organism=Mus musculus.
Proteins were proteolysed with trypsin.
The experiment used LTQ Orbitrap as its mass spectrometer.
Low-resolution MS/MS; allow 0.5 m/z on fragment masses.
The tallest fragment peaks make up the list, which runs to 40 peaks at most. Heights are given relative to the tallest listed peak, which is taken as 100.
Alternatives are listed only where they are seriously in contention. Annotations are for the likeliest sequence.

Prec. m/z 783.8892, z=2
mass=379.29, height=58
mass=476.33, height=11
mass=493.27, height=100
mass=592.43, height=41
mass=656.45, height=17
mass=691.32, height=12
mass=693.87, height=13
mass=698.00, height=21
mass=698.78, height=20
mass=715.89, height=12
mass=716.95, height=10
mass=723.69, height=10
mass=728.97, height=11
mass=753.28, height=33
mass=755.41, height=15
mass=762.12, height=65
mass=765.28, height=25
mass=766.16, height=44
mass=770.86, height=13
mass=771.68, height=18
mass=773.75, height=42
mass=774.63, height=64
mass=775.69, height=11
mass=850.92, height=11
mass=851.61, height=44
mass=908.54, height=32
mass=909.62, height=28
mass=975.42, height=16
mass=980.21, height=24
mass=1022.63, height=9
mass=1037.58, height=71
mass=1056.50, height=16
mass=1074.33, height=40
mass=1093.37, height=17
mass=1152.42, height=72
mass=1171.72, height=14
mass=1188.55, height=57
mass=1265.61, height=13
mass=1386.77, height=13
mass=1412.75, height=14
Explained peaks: 493.27 [y4], 1152.42 [y10], 1037.58 [y9], 774.63 [prec-H2O++], 379.29 [y3], 1188.55 [b11], 851.61 [y7], 592.43 [y5], 1074.33 [b10], 975.42 [b9], 1056.50 [b10-H2O], 1265.61 [y11], 1386.77 [b13], 691.32 [y6], 476.33 [y4-NH3]
What it could be:
1) IGMIDGEC(cam)VVNPTR(+6) [99%]
Chemical formula: C58[13C]6H109N19O22S2; Share of listed intensity explained: 54%; Cleavages seen: 9 of 13; Neutral mass: 1565.764 Da; Residues the ladder does not order: I1-M3, G6-E7, P12-T13